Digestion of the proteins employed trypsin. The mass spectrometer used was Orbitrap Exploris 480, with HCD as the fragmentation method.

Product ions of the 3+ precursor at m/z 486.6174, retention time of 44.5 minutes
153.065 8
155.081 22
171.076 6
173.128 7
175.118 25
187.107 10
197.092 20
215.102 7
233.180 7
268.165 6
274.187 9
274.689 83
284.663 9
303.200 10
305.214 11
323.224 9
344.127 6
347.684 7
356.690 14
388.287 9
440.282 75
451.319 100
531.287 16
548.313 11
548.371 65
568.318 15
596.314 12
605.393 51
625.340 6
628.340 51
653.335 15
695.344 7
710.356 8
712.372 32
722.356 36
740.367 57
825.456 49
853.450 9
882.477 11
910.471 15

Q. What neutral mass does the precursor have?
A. 1456.830 Da [(m/z − 1.00728) × 3].

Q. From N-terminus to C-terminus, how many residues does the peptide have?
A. A total of 12 residues.

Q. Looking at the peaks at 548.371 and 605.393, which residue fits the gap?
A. The gap equals 57.022 and corresponds to glycine (G), which has a residue mass of 57.021.

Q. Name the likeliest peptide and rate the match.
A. GDRGPIGSIGPK[TMTpro]
Confidence: very strong, 99%

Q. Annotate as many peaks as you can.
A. internal-GP at 155.08; internal-GPI at 268.17; y2^2 at 274.69; y3^2 at 303.20; intact tag at 305.21; y1 at 451.32; y2 at 548.37; a6 at 568.32; b6 at 596.31; y3 at 605.39; a7 at 625.34; b7 at 653.34; a8 at 712.37; b8-H2O at 722.36; b8 at 740.37; a9 at 825.46; b9 at 853.45; a10 at 882.48; b10 at 910.47

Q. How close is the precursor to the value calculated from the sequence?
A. Since the calculated m/z is 486.6180, the error works out to -1.3 ppm.

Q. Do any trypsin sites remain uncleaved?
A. 1, after R3.

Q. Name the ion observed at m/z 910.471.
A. The peak at m/z 910.471 is assigned to b10, which represents the first 10 residues (GDRGPIGSIG), charge 1+.